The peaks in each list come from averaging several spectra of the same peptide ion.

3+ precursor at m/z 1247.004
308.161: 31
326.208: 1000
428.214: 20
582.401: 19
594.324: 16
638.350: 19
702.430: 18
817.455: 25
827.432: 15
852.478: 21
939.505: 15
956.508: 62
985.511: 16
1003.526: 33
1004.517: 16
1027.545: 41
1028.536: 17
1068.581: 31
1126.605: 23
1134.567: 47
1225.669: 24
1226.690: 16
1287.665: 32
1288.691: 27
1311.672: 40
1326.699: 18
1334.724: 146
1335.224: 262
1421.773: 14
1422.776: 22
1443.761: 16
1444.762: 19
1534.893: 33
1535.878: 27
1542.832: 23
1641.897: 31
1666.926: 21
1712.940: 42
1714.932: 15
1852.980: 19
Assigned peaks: 702.430: b7, 817.455: b8, 1003.526: b10, 1134.567: b11, 1443.761: b14, 1542.832: b15, 1641.897: b16, 1712.940: b17, 1326.699: b25^2, 956.508: y8-H2O, 985.511: b10-H2O, 1004.517: b10 isotope, 1444.762: b14 isotope
Proposed peptides: {"HGPLALIDADMPVIVVAPN[+0.9840]N[+0.9840]ELLEKLKSNIEEVR": "low", "HGPLALIDADMPVIVVAPNN[+0.9840]ELLEKLKSN[+0.9840]IEEVR": "very low", "HGPLALIDADMPVIVVAPN[+0.9840]NELLEKLKSN[+0.9840]IEEVR": "very low"}
Source protein: Glutamine--fructose-6-phosphate aminotransferase [isomerizing] (glmS, P17169)

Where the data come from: Material from Escherichia coli was analysed. Fragmentation: HCD.